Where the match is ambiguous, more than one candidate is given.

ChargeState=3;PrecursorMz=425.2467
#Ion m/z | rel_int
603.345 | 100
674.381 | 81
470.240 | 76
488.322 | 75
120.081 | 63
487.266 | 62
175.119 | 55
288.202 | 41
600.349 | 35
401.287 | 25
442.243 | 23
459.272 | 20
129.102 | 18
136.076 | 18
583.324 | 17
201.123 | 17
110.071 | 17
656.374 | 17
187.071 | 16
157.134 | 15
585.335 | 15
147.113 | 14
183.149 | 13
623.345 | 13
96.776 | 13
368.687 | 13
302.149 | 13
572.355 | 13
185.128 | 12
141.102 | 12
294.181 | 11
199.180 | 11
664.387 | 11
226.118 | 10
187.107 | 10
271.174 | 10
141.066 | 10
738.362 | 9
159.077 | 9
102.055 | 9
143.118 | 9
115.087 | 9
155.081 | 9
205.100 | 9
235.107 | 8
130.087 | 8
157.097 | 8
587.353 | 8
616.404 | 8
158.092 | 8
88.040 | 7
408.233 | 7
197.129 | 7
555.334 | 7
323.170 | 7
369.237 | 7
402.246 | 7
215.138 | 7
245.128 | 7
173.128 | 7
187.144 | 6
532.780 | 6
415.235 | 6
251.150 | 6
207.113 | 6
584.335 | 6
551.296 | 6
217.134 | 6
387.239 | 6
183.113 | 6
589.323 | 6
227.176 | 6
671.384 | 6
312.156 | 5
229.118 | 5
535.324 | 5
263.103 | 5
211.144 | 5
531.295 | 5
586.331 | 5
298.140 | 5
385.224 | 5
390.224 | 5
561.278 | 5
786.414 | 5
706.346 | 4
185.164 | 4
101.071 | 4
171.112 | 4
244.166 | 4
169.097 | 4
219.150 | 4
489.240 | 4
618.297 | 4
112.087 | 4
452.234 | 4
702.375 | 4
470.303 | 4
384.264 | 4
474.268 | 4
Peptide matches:
1. [Carbamidomethyl]-KGPFIADSLLR	moderate
Measured neutral mass: 1272.718 Da
Labelled peaks:
88.040 immonium D
112.087 immonium R-NH3
120.081 immonium F
155.081 int(GP)
157.134 int(IA-CO)
158.092 y1-NH3
159.077 int(AD-CO)
173.128 int(SL-CO)
175.119 y1
183.113 int(SL-H2O)
185.128 int(IA)
187.071 int(AD)
199.180 int(LL-CO)
201.123 int(SL)
217.134 int(PF-CO)
226.118 b2-NH3
227.176 int(LL)
245.128 int(PF)
271.174 y2-NH3
288.202 y2
302.149 int(GPF)
323.170 b3-NH3
384.264 y3-NH3
401.287 y3
415.235 int(GPFI)
459.272 a4
470.240 b4-NH3
470.303 y4-H2O
487.266 b4
488.322 y4
572.355 a5
583.324 b5-NH3
585.335 y5-H2O
600.349 b5
603.345 y5
656.374 y6-H2O
671.384 b6
674.381 y6
786.414 b7

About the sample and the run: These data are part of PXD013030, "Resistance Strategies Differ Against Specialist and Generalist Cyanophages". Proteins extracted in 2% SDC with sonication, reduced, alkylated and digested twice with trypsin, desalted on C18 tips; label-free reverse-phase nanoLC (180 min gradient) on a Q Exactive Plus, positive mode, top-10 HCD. Sample details: organism: Synechococcus; treatment: cyanophage infection. Protein digestion was performed with trypsin. Fragment ions were generated by HCD.